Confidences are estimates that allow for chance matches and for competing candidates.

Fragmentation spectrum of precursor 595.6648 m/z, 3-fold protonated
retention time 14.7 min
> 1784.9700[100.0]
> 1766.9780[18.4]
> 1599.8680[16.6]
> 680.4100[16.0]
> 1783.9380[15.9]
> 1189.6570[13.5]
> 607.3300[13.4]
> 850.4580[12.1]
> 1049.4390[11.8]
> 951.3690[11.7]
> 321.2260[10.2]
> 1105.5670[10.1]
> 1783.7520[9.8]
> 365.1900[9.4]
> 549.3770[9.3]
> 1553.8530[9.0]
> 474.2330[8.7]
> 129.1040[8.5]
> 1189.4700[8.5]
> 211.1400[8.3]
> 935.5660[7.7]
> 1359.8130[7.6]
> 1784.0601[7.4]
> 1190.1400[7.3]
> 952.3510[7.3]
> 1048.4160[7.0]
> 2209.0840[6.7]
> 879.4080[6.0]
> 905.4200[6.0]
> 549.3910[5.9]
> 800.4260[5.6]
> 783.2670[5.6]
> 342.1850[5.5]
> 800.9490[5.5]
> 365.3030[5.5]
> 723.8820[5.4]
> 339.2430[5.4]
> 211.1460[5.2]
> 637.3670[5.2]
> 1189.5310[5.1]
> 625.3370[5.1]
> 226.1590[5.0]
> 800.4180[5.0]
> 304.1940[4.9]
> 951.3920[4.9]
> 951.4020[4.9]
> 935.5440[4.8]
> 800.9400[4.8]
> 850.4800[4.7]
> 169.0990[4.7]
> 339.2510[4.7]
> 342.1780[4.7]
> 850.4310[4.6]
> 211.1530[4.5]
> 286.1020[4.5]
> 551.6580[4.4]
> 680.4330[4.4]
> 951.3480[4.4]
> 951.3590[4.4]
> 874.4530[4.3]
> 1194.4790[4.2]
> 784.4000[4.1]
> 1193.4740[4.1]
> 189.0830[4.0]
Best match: KPIPIMPASPQKGHAVN [strong, 90%]
Modified residues: none
Formula: C80H133N23O21S
Precursor error: -2.3 ppm
Matched intensity: 17%
Bond coverage: 7 of 16
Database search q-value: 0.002
Protein: Dynamin-1-like protein (DNM1L, O00429)
Position in protein: 608-624
Protein's organism: Homo sapiens
Observed mass: 1783.973 Da
Order not fixed by the main ion series: K1-P2, P4-I5, P7-S9, P10-Q11, K12-A15, V16-N17
Annotated peaks:
226.1590: b2
321.2260: b3-H2O
339.2430: b3
549.3770: b5
625.3370: y6
680.4100: b6
723.8820: y14++
850.4580: y8
935.5440: b9
1105.5670: y11
1553.8530: b15

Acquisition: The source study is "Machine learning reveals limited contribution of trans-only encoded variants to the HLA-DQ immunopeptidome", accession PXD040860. Sample: Homo sapiens. Sample conditions: run type: fraction series; strain: IHW09043; material: HLA-homozygous B lymphoblastoid cells; medium: RPMI with 15% fetal bovine serum and sodium pyruvate; extract: HLA-DQ-bound peptides (SPVL3 antibody affinity eluate); fraction: RP-HPLC fraction 18. Keep in mind that nobody digested this sample with a protease before measuring it. Acquisition was done on TripleTOF 5600.